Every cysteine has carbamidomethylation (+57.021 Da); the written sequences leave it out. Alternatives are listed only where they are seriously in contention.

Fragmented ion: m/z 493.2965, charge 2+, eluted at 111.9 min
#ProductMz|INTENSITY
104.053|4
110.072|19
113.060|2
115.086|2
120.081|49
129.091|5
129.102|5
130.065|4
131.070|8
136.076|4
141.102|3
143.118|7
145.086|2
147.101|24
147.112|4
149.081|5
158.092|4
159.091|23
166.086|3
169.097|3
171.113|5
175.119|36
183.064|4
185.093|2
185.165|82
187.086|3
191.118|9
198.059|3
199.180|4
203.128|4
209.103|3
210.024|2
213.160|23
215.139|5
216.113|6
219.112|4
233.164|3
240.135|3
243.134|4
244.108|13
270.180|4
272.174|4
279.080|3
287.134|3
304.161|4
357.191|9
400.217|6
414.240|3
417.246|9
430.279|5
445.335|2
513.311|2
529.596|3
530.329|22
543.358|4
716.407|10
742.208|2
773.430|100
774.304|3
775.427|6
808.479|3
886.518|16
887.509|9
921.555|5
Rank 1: VLGWLLER, 99%
Mods: none
Error: +2.8 ppm
Explained intensity: 62%
Bonds covered: 7 of 7
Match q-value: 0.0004
Observed mass: 984.578 Da
Residues whose order the peaks leave open: none
Fragment matches:
m/z 773.430: y6
m/z 185.165: a2
m/z 175.119: y1
m/z 159.091: immonium W
m/z 213.160: b2
m/z 530.329: y4
m/z 886.518: y7
m/z 244.108: int. GW
m/z 716.407: y5
m/z 417.246: y3
m/z 357.191: int. LGW
m/z 143.118: int. LG-CO
m/z 216.113: int. GW-CO
m/z 400.217: y3-NH3
m/z 171.113: int. LG
m/z 215.139: int. LE-CO
m/z 243.134: int. LE
m/z 158.092: y1-NH3
m/z 270.180: b3
m/z 304.161: y2
m/z 287.134: y2-NH3

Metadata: Biological source: Chlamydomonas reinhardtii. The digesting enzyme was trypsin. These are HCD spectra acquired on Q Exactive HF.